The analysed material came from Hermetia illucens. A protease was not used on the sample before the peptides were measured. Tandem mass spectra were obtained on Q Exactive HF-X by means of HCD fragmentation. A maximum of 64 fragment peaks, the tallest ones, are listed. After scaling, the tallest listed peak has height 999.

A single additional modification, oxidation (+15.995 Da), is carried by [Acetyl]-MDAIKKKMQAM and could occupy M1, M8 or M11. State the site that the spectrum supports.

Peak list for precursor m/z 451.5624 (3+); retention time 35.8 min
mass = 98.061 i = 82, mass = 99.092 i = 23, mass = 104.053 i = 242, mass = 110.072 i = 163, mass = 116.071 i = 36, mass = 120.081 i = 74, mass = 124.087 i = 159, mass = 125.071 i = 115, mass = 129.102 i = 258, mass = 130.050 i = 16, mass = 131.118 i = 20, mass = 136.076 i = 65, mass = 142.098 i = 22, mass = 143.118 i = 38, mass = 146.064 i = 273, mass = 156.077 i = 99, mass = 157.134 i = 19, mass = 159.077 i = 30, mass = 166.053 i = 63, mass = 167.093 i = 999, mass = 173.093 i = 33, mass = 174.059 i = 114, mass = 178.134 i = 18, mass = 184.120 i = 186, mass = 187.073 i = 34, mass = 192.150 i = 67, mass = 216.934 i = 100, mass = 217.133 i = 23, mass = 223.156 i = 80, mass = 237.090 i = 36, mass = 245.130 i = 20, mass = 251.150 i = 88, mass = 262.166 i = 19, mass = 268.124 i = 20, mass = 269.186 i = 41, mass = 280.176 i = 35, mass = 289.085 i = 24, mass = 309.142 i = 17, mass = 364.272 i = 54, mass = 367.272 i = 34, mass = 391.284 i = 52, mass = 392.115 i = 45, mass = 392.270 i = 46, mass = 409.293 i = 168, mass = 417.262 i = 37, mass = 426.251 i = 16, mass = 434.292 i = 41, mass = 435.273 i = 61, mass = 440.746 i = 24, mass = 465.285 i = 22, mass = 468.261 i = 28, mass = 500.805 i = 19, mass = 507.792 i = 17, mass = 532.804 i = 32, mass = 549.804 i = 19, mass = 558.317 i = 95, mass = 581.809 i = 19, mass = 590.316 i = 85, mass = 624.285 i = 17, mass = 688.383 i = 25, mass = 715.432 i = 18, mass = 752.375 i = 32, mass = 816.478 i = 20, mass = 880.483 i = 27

M11 is the modified position, so the peptide reads [Acetyl]-MDAIKKKMQAM[Oxidation]. Modification at M11 explains y1 at 166.053 and y2 at 237.090; modification at M8 does not. M11, not M1, is consistent with y1 at 166.053, b1 at 174.059 and y10++ at 590.316.

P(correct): 0.98
Peak annotations: 166.053 is y1 | 237.090 is y2 | 624.285 is y5 | 752.375 is y6 | 880.483 is y7 | 440.746 is y7++ | 532.804 is y9++ | 590.316 is y10++ | 174.059 is b1 | 289.085 is b2 | 173.093 is y2-CH4SO | 688.383 is y6-CH4SO | 816.478 is y7-CH4SO | 500.805 is y9-CH4SO++ | 558.317 is y10-CH4SO++ | 581.809 is y10-NH3++ | 146.064 is a1 | 104.053 is immonium M